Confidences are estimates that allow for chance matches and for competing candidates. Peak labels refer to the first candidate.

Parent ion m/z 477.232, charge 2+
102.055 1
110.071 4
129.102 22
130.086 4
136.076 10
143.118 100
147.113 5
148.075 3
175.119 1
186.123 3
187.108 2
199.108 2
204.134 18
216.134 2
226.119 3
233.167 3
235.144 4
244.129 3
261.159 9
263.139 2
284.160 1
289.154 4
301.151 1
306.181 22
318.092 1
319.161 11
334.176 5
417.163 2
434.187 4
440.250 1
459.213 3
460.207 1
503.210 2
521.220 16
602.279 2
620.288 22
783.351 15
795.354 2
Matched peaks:
147.113,y1+
204.134,y2+
319.161,y3+
434.187,y4+
521.220,y5+
620.288,y6+
783.351,y7+
334.176,b2+
129.102,y1-H2O+
130.086,y1-NH3+
186.123,y2-H2O+
187.108,y2-NH3+
301.151,y3-H2O+
417.163,y4-NH3+
503.210,y5-H2O+
602.279,y6-H2O+
143.118,a1+
306.181,a2+
235.144,internal-YV-CO
263.139,internal-YV
318.092,internal-SDD
136.076,immonium Y
Best hit: (+57.02)-IYVSDDGK
Posterior probability: 85%
Other candidates: something else - 15%
Elemental formula: C41H64N10O16 | Calculated mass: 952.4502 Da | Share of listed intensity explained: 86% | Backbone bonds with an ion: 7 of 7 | Order not shown by the fragments: none

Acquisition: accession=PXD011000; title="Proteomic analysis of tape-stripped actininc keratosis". The sample derives from Homo sapiens. Recorded for this sample: material: skin stratum corneum (tape strip); clinical group: normal skin. The peptides come from proteins digested with trypsin. Instrument: Q Exactive, HCD.